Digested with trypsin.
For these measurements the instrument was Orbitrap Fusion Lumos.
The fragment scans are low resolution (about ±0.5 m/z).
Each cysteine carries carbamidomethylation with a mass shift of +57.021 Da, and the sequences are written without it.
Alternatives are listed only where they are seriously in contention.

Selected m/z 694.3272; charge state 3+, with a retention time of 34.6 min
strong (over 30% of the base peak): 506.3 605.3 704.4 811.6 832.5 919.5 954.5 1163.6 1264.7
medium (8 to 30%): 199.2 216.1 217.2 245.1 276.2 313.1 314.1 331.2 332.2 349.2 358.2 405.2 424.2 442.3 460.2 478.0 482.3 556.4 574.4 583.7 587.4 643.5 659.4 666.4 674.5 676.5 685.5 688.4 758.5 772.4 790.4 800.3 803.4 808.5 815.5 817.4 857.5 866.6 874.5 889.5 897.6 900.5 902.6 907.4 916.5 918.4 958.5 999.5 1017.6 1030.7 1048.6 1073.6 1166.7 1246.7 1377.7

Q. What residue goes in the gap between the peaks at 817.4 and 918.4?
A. Here the gap is 101.0, a match for threonine (T) with its residue mass of 101.0.

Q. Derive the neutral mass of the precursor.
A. It comes to 2079.960 Da, via (m/z − 1.00728) × 3.

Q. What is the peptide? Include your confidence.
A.
#1 [Acetyl]-SSDQPFITDESQVVTETR (high)

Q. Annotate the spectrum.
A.
276.2  y2
405.2  y3
506.3  y4
605.3  y5
704.4  y6
832.5  y7
919.5  y8
1048.6  y9
1163.6  y10
1264.7  y11
1377.7  y12
811.6  y14(2+)
217.2  b2
460.2  b4
817.4  b7
918.4  b8
587.4  y5-H2O
1246.7  y11-H2O
866.6  y15-H2O(2+)
199.2  b2-H2O
314.1  b3-H2O
442.3  b4-H2O
900.5  b8-H2O
688.4  precursor-H2O(3+)

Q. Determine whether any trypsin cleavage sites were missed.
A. The peptide contains none.

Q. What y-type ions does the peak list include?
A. y2, y3, y4, y5, y6, y7, y8, y9, y10, y11, y12 and y14.

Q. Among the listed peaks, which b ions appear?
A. b2, b4, b7 and b8.

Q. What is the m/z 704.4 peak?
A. The peak at m/z 704.4 belongs to y6, i.e. the last 6 residues (VVTETR), charge 1+.